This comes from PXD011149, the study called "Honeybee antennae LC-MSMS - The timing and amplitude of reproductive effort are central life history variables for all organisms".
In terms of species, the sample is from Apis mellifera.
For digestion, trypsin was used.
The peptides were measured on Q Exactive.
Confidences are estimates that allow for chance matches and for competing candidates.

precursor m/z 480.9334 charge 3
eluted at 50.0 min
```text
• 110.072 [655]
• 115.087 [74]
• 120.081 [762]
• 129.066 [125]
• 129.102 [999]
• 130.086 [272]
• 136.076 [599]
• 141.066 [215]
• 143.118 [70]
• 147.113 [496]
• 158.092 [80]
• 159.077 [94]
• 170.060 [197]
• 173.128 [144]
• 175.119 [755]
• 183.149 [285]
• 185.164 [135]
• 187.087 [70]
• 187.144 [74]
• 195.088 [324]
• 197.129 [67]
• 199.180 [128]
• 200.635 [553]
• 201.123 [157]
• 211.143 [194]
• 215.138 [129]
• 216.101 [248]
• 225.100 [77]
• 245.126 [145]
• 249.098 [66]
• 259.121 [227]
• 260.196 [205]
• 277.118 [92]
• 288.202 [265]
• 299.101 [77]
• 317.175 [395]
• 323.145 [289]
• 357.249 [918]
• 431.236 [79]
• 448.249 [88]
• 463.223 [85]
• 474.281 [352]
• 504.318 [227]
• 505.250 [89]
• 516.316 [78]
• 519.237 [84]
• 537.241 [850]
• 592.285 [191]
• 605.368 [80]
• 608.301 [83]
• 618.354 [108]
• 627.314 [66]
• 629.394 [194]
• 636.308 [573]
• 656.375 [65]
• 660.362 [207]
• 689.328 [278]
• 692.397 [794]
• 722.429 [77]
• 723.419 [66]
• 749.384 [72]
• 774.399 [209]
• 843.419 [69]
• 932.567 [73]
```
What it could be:
#1 GHQVDVISTFPLK [0.99]
Mods: none | Theoretical neutral mass: 1439.7773 Da | Explained intensity: 53% | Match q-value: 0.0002 | Protein's organism: Apis mellifera | Order not shown by the fragments: G1-H2, V4-D5
Marked peaks: 110.072 immonium H, 120.081 immonium F, 129.102 y1-H2O, 130.086 y1-NH3, 147.113 y1, 173.128 internal IS-CO, 183.149 internal PL-CO, 195.088 b2, 201.123 internal IS, 211.143 internal PL, 245.126 internal FP, 260.196 y2, 323.145 b3, 357.249 y3, 504.318 y4, 537.241 b5, 605.368 y5, 636.308 b6, 692.397 y6